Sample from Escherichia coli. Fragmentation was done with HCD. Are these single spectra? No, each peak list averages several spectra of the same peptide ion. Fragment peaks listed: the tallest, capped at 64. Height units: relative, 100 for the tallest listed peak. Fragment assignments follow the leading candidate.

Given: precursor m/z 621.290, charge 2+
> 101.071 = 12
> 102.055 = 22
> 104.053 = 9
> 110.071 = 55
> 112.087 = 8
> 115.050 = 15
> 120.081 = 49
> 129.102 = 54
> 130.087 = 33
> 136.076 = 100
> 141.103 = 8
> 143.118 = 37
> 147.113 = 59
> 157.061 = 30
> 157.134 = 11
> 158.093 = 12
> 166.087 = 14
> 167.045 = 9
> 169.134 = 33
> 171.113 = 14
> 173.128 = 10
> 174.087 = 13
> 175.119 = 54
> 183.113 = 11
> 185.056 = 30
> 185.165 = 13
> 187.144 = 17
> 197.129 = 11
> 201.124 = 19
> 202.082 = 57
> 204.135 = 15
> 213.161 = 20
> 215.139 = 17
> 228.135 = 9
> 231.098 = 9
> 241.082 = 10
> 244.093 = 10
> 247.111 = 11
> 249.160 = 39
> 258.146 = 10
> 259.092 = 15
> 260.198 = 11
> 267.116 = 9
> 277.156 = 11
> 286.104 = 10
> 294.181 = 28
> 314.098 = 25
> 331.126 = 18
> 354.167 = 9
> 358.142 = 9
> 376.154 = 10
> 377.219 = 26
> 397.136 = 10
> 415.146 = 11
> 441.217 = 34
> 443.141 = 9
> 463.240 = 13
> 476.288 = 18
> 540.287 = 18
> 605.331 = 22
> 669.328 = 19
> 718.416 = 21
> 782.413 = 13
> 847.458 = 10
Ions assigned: 147.113 [y1] | 294.181 [y2] | 441.217 [y3] | 540.287 [y4] | 669.328 [y5] | 782.413 [y6] | 202.082 [b2] | 331.126 [b3] | 129.102 [y1-18] | 130.087 [y1-17] | 277.156 [y2-17] | 377.219 [y3-64] | 476.288 [y4-64] | 605.331 [y5-64] | 718.416 [y6-64] | 847.458 [y7-64] | 185.056 [b2-17] | 314.098 [b3-17] | 443.141 [b4-17] | 174.087 [a2] | 358.142 [internal-EVM(+15.99)-18] | 376.154 [internal-EVM(+15.99)] | 102.055 [E immonium] | 104.053 [M immonium] | 120.081 [F immonium]
Best candidate: SNEEIEVM(+15.99)FK
ID confidence: almost certain
Modifications: oxidation on M8
Monoisotopic mass: 1240.5646 Da
Intensity explained: 46%
Bond coverage: 8 of 9
Species: Escherichia coli
Order not shown by the fragments: S1-N2